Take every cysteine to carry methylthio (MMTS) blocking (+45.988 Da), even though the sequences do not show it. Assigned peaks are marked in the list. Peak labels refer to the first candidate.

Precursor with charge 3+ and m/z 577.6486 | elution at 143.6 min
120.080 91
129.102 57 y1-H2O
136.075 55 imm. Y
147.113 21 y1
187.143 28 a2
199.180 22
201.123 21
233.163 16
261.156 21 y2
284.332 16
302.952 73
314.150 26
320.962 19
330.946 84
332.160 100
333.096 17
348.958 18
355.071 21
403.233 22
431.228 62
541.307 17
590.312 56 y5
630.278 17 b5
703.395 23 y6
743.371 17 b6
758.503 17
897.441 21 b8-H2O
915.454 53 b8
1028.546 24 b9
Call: ITDHYLTALLETVNK (prob. 99%)
Modifications: none | Formula: C78H127N19O25 | Calculated monoisotopic mass: 1729.9251 Da | Precursor mass error: -0.6 ppm | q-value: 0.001 | Protein match: Glutathione-specific gamma-glutamylcyclotransferase (GCG1, P32656) | Protein positions: 216-230 | Observed mass: 1729.924 Da

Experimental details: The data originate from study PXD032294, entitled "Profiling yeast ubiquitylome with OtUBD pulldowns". The sample originates from Saccharomyces cerevisiae. Recorded for this sample: material: whole cell lysate, affinity pulldown eluate; medium: YPD; time: mid-exponential phase. enzyme=trypsin. The experiment used Q Exactive as its mass spectrometer.